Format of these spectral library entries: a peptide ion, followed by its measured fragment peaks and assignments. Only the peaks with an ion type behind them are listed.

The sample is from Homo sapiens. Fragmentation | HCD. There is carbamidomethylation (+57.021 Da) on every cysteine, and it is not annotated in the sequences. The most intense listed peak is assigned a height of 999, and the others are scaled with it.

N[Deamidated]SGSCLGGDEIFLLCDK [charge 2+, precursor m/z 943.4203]
130.086 ... 25 "y1-NH3";
133.043 ... 52 "immonium C(cam)";
147.113 ... 69 "y1";
175.072 ... 31 "a2";
242.076 ... 44 "b3-H2O";
262.141 ... 127 "y2";
276.066 ... 38 "int CD";
305.091 ... 56 "int GSC";
329.110 ... 52 "b4-H2O";
347.123 ... 44 "b4";
404.160 ... 34 "y3-H2O";
422.171 ... 527 "y3";
489.141 ... 128 "b5-H2O";
507.148 ... 61 "b5";
535.256 ... 459 "y4";
620.237 ... 42 "b6";
648.337 ... 318 "y5";
795.403 ... 318 "y6";
908.495 ... 67 "y7";
978.355 ... 59 "b10";
1037.525 ... 54 "y8";
1038.534 ... 67 "y8+i";
1209.594 ... 233 "y10";
1238.506 ... 46 "b12";
1266.605 ... 999 "y11";
1379.699 ... 347 "y12";
1539.727 ... 63 "y13"
ID confidence: 0.99

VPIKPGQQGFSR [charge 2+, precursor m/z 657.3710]
169.134 ... 72 "a2";
175.119 ... 20 "y1";
183.150 ... 97 "int PI-CO";
197.129 ... 154 "b2";
211.145 ... 77 "int PI";
242.187 ... 28 "int IK";
292.204 ... 23 "b3-H2O";
310.213 ... 61 "b3";
339.240 ... 76 "int PIK";
438.309 ... 26 "b4";
438.720 ... 35 "y8^2";
466.241 ... 24 "y4";
494.259 ... 14 "y9-NH3^2";
502.768 ... 116 "y9^2";
594.301 ... 16 "y5";
607.838 ... 47 "y11^2";
779.381 ... 57 "y7";
858.417 ... 27 "y8-H2O";
859.410 ... 44 "y8-NH3";
876.435 ... 999 "y8";
1004.534 ... 107 "y9";
1117.611 ... 77 "y10";
1214.663 ... 19 "y11"
ID confidence: 0.99